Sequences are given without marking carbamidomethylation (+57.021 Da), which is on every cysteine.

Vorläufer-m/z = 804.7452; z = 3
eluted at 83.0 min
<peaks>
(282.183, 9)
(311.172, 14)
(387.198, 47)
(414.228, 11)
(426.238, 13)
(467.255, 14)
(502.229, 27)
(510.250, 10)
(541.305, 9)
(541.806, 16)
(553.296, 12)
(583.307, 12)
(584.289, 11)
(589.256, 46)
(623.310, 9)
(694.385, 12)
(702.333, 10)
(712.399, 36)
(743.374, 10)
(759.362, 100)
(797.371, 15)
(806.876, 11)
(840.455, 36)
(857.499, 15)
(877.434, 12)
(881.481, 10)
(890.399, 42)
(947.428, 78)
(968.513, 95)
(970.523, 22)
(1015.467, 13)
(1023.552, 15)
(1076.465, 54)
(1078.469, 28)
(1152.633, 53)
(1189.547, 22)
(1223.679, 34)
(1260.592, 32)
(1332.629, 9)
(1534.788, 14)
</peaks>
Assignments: 387.198 (y3 +PDR), 502.229 (y4 +D), 589.256 (y5 +S), 702.333 (y6 +L), 759.362 (y7 +G), 890.399 (y8 +M), 947.428 (y9 +G), 1076.465 (y10 +E), 1189.547 (y11 +L), 1260.592 (y12 +A), 712.399 (b8), 840.455 (b9 +Q), 968.513 (b10 +Q), 1152.633 (b12 +IA), 1223.679 (b13 +A), 282.183 (b3-H2O), 467.255 (b5-H2O), 694.385 (b8-H2O)
Peptide candidates:
* VTVQGGGIQQIAALEGMGLSDPDR (prob. 0.99)
PTMs: none; Intensity explained: 72%; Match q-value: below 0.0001; Protein: Complement component C7 (c7a, A0A8C9X028); Observed mass: 2411.214 Da

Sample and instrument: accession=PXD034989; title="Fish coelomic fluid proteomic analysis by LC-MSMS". Digestion of the proteins employed trypsin. Measurements were performed with timsTOF Pro as the instrument.